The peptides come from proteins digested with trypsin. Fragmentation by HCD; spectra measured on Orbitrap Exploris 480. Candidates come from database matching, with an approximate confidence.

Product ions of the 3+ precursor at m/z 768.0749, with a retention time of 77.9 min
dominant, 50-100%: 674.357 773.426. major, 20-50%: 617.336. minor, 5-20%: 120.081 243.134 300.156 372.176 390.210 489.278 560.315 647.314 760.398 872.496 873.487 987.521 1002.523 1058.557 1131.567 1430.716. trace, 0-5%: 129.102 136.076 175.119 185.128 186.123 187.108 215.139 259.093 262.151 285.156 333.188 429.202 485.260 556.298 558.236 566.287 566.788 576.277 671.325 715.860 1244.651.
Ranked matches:
  GKENFALLEELADVVGGAVGASR	almost certain
Mods: none | Chemical formula: C100H164N28O34 | Calculated mass: 2301.1965 Da | Mass error: +2.8 ppm | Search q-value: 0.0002 | Precursor neutral mass: 2301.203 Da | Order not fixed by the main ion series: G1-K2, E3-F5
What each peak is: 175.12 [y1], 262.15 [y2], 333.19 [y3], 390.21 [y4], 489.28 [y5], 560.32 [y6], 617.34 [y7], 674.36 [y8], 773.43 [y9], 872.50 [y10], 987.52 [y11], 1058.56 [y12], 186.12 [b2], 576.28 [b5], 647.31 [b6], 760.40 [b7], 873.49 [b8], 1002.52 [b9], 1131.57 [b10], 566.29 [b10++], 1244.65 [b11], 1430.72 [b13], 715.86 [b13++], 485.26 [y11-H2O++], 185.13 [internal-AL], 215.14 [internal-LE-CO], 243.13 [internal-LE], 259.09 [internal-EE], 285.16 [internal-VGGA], 300.16 [internal-LAD], 372.18 [internal-LEE], 120.08 [immonium F], 566.79 [b10++ 13C]